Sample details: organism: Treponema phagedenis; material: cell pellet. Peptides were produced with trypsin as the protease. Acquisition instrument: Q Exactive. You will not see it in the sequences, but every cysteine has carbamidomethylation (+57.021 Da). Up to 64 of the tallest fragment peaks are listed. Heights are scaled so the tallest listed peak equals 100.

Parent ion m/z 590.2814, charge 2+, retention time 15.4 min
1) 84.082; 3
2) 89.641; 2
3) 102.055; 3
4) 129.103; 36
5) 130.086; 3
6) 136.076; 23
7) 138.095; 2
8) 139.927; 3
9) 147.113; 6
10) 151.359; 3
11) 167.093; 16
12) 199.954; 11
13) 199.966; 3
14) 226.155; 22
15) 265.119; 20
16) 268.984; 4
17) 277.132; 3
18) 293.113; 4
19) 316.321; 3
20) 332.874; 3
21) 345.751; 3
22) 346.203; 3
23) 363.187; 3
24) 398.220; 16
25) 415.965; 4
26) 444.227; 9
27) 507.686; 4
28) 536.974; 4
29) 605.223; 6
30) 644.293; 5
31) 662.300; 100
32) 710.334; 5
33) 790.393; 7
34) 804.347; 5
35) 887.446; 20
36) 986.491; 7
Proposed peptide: YEPKPSDSEK (0.99)
Mods: none
Precursor error: +2.3 ppm
Bonds covered: 5 of 9
Annotated peaks: 84.082 is imm(K-NH3), 102.055 is imm(E), 129.103 is y1-H2O, 130.086 is y1-NH3, 136.076 is imm(Y), 147.113 is y1, 226.155 is int. PK, 265.119 is a2, 293.113 is b2, 363.187 is y3, 444.227 is y8++, 644.293 is y6-H2O, 662.300 is y6, 790.393 is y7, 887.446 is y8